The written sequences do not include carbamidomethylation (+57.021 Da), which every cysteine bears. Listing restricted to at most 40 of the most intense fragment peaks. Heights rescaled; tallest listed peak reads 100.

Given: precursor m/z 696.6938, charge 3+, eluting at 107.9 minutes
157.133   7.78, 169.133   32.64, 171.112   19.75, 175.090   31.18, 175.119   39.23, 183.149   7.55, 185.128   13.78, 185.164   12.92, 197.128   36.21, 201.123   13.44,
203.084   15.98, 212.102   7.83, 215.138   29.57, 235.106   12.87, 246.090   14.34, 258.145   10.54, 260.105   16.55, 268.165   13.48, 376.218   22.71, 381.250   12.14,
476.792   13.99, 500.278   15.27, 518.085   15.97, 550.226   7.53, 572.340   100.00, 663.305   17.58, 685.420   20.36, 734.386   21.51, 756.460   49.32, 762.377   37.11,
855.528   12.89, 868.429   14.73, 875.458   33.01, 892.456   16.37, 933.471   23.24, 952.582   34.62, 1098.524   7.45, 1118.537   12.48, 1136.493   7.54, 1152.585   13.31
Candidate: AMGAGMTSAIMNPVALPVTQK
Assignment confidence: 90%
Theoretical neutral mass: 2087.0577 Da
Error: +0.9 ppm
Organism: Ruegeria pomeroyi
Neutral mass: 2087.060 Da
Peptide ends: one end was not made by the enzyme
Ion assignments: 572.340 is y5; 756.460 is y7; 952.582 is y9; 175.090 is a2; 376.218 is y3; 685.420 is y6; 260.105 is b3; 203.084 is b2; 476.792 is y9^2; 268.165 is int. PVA; 855.528 is y8; 381.250 is int. PVAL; 258.145 is y2-NH3; 1136.493 is b12

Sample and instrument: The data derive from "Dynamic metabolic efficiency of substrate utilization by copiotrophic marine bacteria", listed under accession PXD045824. Organisms in this study: Alteromonas macleodii and Ruegeria pomeroyi DSS-3. Conditions of this sample: strain: DSS-3; material: cells; medium: acetate. Proteins were cut into peptides with trypsin. Spectra from Orbitrap Fusion.